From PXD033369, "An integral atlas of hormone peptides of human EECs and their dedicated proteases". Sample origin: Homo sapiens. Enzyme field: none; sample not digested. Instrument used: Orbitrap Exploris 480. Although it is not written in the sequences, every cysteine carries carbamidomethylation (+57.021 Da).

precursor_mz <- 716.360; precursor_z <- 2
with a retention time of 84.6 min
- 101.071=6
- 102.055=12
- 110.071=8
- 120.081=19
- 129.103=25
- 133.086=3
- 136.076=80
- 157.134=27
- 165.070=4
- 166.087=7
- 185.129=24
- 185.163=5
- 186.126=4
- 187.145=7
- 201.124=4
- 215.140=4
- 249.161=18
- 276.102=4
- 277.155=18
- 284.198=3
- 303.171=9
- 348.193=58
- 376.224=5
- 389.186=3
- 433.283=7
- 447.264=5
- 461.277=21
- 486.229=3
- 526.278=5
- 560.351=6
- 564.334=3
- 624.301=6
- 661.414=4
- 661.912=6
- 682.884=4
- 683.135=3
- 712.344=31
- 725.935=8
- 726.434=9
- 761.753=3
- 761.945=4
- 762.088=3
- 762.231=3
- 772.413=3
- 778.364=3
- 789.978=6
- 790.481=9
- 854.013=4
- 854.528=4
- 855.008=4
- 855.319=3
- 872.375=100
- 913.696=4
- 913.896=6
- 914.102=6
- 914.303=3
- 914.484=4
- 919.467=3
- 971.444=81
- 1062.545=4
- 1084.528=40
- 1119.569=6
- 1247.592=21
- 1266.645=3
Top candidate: ALYLVCGERGFF
Probability: 0.99
Mods: only the fixed ones
Formula: C67H98N16O17S
Bonds covered: 9 of 11
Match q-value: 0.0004
Residues the ladder does not order: A1-L2, G7-E8
Interpreted peaks: 102.055 is imm. E; 120.081 is imm. F; 136.076 is imm. Y; 157.134 is a2; 166.087 is y1; 185.129 is b2; 249.161 is int(LY-CO); 277.155 is int(LY); 348.193 is b3; 376.224 is int(YLV); 433.283 is a4; 461.277 is b4; 486.229 is y8++; 526.278 is y4; 560.351 is b5; 624.301 is y10++; 712.344 is y6; 872.375 is y7; 971.444 is y8; 1062.545 is b9; 1084.528 is y9; 1119.569 is b10; 1247.592 is y10; 1266.645 is b11